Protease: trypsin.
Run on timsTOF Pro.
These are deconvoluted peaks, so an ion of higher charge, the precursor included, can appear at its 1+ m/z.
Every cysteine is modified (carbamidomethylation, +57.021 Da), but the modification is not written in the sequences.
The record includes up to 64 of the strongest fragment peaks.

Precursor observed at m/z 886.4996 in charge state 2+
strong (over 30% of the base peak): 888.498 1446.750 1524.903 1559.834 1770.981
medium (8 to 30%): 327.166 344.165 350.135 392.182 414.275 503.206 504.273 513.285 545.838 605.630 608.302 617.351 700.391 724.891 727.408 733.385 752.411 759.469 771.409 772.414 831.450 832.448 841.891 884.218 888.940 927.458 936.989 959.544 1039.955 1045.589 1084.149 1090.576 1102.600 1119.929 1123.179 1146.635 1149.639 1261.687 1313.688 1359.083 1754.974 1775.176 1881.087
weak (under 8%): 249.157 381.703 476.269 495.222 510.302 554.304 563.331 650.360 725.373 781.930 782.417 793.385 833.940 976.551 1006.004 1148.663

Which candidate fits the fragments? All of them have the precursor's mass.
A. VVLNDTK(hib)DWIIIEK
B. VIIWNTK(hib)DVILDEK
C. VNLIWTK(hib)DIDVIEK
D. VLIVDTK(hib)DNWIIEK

Candidate B.

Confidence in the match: fairly high
Peak annotations: y12+ 1559.834 | y11+ 1446.750 | y4+ 504.273 | y5+ 617.351 | y8+ 1045.589 | y9+ 1146.635 | b6+ 727.408 | y12-H2O++ 771.409 | y7+ 831.450